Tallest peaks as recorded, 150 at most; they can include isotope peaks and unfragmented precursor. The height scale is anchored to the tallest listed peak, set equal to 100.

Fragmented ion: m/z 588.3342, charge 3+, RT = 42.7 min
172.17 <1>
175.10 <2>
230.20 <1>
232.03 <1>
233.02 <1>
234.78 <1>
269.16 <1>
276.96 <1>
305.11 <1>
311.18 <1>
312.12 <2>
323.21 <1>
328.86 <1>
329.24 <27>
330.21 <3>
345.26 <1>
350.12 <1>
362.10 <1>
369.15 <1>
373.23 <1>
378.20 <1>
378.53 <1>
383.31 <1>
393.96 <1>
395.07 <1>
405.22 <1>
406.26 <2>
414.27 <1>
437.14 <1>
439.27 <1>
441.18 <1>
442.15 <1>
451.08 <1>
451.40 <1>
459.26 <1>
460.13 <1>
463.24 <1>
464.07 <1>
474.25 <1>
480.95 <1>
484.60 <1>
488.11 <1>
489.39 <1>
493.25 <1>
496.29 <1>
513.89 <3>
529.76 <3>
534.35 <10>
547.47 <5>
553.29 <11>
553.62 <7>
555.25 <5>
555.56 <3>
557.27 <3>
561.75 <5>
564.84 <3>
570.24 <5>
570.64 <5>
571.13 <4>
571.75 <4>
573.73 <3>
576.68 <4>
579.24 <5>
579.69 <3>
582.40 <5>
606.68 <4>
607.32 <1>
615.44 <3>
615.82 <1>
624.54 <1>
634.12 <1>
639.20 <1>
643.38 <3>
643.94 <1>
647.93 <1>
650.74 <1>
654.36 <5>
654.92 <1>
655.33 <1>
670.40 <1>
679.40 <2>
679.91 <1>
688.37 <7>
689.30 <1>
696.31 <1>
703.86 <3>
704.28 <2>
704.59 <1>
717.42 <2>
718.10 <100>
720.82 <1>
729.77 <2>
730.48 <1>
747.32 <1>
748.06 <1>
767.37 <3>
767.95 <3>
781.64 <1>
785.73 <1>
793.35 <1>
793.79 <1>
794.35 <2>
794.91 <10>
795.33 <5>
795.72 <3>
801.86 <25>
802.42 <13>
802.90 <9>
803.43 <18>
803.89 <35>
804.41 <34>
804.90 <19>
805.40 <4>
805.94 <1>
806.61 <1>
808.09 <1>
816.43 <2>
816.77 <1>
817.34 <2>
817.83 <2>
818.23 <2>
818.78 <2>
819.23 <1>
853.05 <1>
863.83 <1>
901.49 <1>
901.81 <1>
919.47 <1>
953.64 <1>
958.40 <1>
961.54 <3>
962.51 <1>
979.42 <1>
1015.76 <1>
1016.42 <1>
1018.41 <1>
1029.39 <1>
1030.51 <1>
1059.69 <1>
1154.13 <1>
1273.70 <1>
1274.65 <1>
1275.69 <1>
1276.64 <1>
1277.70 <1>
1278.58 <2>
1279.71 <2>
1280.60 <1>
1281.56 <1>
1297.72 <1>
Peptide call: [+304.2071]-TGAPGPPARPVEPGR
Estimated probability: 0.99
Alternatives: -
Modifications: a TMTpro tag on the N-terminus
Chemical formula: C71[13C]7H128N22[15N]2O22
Theoretical neutral mass: 1761.9811 Da
Protein's organism: Streptomyces formicae
Interpreted peaks: y1 175.10, y3-NH3 312.12, y3 329.24, b3 534.35, b9++ 555.25, y5 557.27, y12++ 615.44, y6 654.36, y14++ 679.40, b5 688.37, b5 M+1 689.30, b12++ 718.10, b6-H2O 767.37, b14++ 794.91, y9-NH3 961.54, y9-NH3 M+1 962.51

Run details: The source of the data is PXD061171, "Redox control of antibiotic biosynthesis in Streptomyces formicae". Species of origin: Streptomyces formicae. Sample details: material: whole-cell biomass; medium: SFM agar; time: 5 days growth. Enzyme used for proteolysis: trypsin. How were the spectra acquired? On Orbitrap Eclipse, using CID. Fragment m/z values are accurate only to about 0.5.